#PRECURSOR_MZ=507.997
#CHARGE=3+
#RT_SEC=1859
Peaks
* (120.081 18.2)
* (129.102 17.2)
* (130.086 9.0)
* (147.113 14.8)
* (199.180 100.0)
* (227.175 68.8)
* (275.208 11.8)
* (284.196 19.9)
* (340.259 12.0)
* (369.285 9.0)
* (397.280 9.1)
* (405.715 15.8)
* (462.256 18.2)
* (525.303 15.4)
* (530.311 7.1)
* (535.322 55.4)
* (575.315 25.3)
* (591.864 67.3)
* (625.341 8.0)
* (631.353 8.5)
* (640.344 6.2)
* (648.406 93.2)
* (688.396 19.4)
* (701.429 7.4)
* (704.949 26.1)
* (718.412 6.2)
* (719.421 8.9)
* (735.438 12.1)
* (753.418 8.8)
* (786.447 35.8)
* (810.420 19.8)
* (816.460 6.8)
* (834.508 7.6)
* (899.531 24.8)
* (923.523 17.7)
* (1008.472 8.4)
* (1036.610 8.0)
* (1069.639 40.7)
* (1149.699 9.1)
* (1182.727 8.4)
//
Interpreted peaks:
147.113,y(1)
275.208,y(2)
786.447,y(6)
899.531,y(7)
1069.639,y(9)
535.322,y(9)^2
1182.727,y(10)
591.864,y(10)^2
648.406,y(11)^2
704.949,y(12)^2
227.175,b(2)
340.259,b(3)
129.102,y(1)-H2O
130.086,y(1)-NH3
199.180,a(2)
284.196,internal LLG
397.280,internal LLLG
640.344,internal PREEK
Best candidate: ILLLGILPREEKK, 0.99
Mods: none
Elemental formula: C71H128N18O18
Calculated mass: 1520.9654 Da
Explained intensity: 70%
Bonds covered: 8 of 12
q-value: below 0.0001
Observed mass: 1520.969 Da
Residues the ladder does not order: G5-I6, P8-E11
Another precursor seems to contribute: YRPLTFDDVLGQDHVVR (4+, m/z 508.27): b(4) 530.311, y(5) 625.341, b(5) 631.353, y(7) 810.420, b(8) 1008.472

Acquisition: Biological source: Akkermansia muciniphila ATCC BAA-835. Sample conditions: strain: MucT (ATCC BAA-835); material: cells; medium: basal medium; treatment: vehicle control; time: 12 h. The protease used was trypsin. The peptide ions were fragmented by HCD; the mass spectrometer was Orbitrap Exploris 480.